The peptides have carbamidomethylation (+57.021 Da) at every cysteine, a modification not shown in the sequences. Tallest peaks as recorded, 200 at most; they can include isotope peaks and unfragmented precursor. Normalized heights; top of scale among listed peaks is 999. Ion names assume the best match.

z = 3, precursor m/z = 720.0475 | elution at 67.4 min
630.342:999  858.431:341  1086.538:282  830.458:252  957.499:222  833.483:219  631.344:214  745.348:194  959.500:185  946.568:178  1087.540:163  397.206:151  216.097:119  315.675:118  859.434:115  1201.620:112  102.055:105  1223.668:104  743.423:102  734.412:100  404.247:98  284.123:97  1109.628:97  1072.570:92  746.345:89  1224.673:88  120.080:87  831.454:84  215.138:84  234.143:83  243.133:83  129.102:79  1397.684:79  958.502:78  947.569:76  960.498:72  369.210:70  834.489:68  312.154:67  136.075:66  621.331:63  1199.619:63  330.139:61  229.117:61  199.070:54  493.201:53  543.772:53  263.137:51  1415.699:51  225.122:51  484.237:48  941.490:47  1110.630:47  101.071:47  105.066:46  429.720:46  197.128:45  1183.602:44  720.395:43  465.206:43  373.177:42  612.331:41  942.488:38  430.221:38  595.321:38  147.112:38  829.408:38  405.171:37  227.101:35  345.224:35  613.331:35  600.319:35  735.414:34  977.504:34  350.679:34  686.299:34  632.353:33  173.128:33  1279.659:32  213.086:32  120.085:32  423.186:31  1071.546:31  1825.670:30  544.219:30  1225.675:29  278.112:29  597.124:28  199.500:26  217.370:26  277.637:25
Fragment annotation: y6 (630.34), b7 (858.43), b9 (1086.54), y8 (830.46), b8 (957.50), y6 13C (631.34), b6 (745.35), y9 (959.50), b9 13C (1087.54), internal-IPEG (397.21), y6(2+) (315.68), b7 13C (859.43), y11 (1201.62), imm(E) (102.06), y7 (743.42), y4 (404.25), internal-PEG (284.12), b6 13C (746.35), imm(F) (120.08), internal-EL-CO (215.14), y2 (234.14), internal-EL (243.13), y1-H2O (129.10), b12-H2O (1397.68), b8 13C (958.50), y9 13C (960.50), b10 (1199.62), internal-VE (229.12), b9(2+) (543.77), b12 (1415.70), internal-EL-H2O (225.12), internal-PEGIS (484.24), y9-H2O (941.49), imm(Q) (101.07), b2-NH3(2+) (105.07), b7(2+) (429.72), y11-H2O (1183.60), b6(2+) (373.18), y6-H2O (612.33), y9-H2O 13C (942.49), b7(2+) 13C (430.22), y1 (147.11), internal-FEQ (405.17), internal-PE (227.10), b10(2+) (600.32), y6 13C2 (632.35), internal-PD (213.09)
Candidate sequences:
1. KPDFEQLVELESIPEGISK	0.99
Modifications: none | Formula: C97H156N22O33 | Bond coverage: 11 of 18

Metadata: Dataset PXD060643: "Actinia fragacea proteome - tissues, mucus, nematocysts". The material is from Actinia fragacea. The digest was prepared with trypsin. Acquisition instrument: Q Exactive HF.